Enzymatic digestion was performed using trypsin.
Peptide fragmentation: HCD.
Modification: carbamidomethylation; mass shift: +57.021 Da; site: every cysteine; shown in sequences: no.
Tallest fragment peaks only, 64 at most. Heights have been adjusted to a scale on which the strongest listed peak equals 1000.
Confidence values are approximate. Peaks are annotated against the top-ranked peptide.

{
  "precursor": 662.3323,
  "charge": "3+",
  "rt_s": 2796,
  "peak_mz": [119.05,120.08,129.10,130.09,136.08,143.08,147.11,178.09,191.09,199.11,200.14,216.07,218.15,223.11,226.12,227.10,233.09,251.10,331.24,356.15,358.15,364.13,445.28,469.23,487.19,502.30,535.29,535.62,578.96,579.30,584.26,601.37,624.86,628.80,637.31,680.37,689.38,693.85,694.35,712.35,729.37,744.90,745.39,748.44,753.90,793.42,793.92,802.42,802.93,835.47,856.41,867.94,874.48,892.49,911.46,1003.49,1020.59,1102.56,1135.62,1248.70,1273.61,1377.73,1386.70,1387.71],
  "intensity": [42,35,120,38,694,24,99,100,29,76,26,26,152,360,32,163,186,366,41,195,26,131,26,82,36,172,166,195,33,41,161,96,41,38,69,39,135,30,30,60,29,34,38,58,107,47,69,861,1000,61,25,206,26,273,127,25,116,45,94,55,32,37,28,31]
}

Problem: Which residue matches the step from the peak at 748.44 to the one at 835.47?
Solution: With a residue mass of 87.03, serine (S) matches the gap of 87.03.

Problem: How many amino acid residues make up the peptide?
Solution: Residues: 18.

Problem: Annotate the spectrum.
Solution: [(147.11, "y1 +K"), (218.15, "y2 +A"), (331.24, "y3 +I"), (445.28, "y4 +N"), (502.30, "y5 +G"), (601.37, "y6 +V"), (748.44, "y7 +F"), (835.47, "y8 +S"), (892.49, "y9 +G"), (1020.59, "y10 +K"), (1135.62, "y11 +D"), (1248.70, "y12 +L"), (624.86, "y12²⁺"), (689.38, "y13²⁺ +E"), (753.90, "y14²⁺ +E"), (802.42, "y15²⁺ +P"), (535.29, "y15³⁺"), (867.94, "y16²⁺ +M"), (578.96, "y16³⁺"), (911.46, "y17²⁺ +S"), (251.10, "b2 +YS"), (129.10, "y1-H2O"), (130.09, "y1-NH3"), (200.14, "y2-H2O"), (874.48, "y9-H2O"), (680.37, "y13-H2O²⁺"), (744.90, "y14-H2O²⁺"), (793.42, "y15-H2O²⁺"), (793.92, "y15-NH3²⁺"), (233.09, "b2-H2O"), (364.13, "b3-H2O"), (223.11, "a2"), (199.11, "internal-PE-CO"), (227.10, "internal-PE"), (356.15, "internal-PEE"), (469.23, "internal-PEEL"), (487.19, "internal-MPEE"), (584.26, "internal-PEELD"), (712.35, "internal-PEELDK"), (120.08, "F immonium"), (136.08, "Y immonium"), (535.62, "y15³⁺ isotope"), (579.30, "y16³⁺ isotope"), (745.39, "y14-H2O²⁺ isotope"), (802.93, "y15²⁺ isotope")]

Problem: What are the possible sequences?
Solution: YSMPEELDKGSFVGNIAK 99%